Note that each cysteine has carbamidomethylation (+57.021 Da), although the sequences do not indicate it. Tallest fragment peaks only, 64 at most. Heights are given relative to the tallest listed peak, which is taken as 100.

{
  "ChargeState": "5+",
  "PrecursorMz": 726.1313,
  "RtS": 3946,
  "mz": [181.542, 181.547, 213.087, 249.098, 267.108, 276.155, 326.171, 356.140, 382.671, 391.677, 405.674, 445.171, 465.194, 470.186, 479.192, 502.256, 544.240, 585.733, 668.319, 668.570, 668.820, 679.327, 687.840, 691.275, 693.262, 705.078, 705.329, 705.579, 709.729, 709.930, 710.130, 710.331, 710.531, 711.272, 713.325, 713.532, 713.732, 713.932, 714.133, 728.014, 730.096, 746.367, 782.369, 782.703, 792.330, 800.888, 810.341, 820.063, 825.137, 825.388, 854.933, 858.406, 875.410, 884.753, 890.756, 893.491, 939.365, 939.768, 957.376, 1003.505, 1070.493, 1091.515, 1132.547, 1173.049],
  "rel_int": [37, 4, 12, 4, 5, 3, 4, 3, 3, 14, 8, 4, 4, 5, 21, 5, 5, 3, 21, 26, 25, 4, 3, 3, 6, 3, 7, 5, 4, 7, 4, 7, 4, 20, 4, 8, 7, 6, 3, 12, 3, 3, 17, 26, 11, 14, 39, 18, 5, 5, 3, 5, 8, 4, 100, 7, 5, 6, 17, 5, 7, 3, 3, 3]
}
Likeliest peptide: EHPW[Dioxidation]EVM[Oxidation]PDLYFYRDPEEIEKEEQAAAEK, probability 85%
Molecular formula: C161H232N38O56S
Precursor error: +0.2 ppm
Intensity explained: 63%
Backbone bonds with an ion: 15 of 28
Neutral mass: 3625.620 Da
Marked peaks: y2 276.155, y7 746.367, y8 875.410, y9 1003.505, y9++ 502.256, y10 1132.547, y12++ 687.840, y14++ 800.888, y15++ 858.406, y18++ 1091.515, y18+++ 728.014, y19++ 1173.049, y19+++ 782.369, y20+++ 820.063, y22+++ 890.756, y23+++ 939.768, b2 267.108, b5 711.272, b5++ 356.140, b6 810.341, b6++ 405.674, b7 957.376, b7++ 479.192, y12-NH3++ 679.327, b2-H2O 249.098, b5-H2O 693.262, b6-H2O 792.330, b7-H2O 939.365, b7-H2O++ 470.186, internal PD 213.087, internal PDL 326.171, internal PW[Dioxidation]E 445.171, internal PW[Dioxidation]EV 544.240, internal PW[Dioxidation]EVM[Oxidation] 691.275, y19+++ 13C 782.703

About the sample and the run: The sample comes from Homo sapiens. Conditions of this sample: strain: HCT116; material: cells; genotype: RPN11 biotin-TEV tagged knock-in; treatment: in situ SDA UV crosslinking. Digest: trypsin. Which instrument? Orbitrap Eclipse.